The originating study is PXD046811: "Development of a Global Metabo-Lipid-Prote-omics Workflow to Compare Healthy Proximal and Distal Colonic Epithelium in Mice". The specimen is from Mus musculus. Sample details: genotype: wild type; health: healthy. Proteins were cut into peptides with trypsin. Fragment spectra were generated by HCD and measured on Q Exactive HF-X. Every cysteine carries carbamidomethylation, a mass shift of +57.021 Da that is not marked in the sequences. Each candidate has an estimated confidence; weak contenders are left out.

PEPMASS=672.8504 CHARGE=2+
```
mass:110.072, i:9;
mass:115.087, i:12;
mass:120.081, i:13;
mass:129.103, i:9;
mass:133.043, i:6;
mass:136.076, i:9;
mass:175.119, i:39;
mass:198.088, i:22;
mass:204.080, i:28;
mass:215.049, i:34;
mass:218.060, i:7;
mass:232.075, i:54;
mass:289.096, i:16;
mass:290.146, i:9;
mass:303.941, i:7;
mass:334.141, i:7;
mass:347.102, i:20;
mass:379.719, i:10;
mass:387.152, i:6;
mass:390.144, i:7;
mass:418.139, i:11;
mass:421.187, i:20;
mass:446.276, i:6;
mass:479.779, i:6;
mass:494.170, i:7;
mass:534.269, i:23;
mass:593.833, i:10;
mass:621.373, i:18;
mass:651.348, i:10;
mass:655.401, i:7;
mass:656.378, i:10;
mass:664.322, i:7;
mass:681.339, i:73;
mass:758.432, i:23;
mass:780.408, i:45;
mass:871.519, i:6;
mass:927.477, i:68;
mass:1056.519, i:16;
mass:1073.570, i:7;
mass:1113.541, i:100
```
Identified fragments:
175.119,y1
758.432,y6
621.373,y5
120.081,immonium F
379.719,y6^2
593.833,y10^2
110.072,immonium H
1073.570,y9
479.779,y8^2
387.152,b3
871.519,y7
Suggested sequence: (carb)-DLDSLHSFVLR
Match confidence: leaning, 80%
Next best: none in contention
Observed mass: 1343.686 Da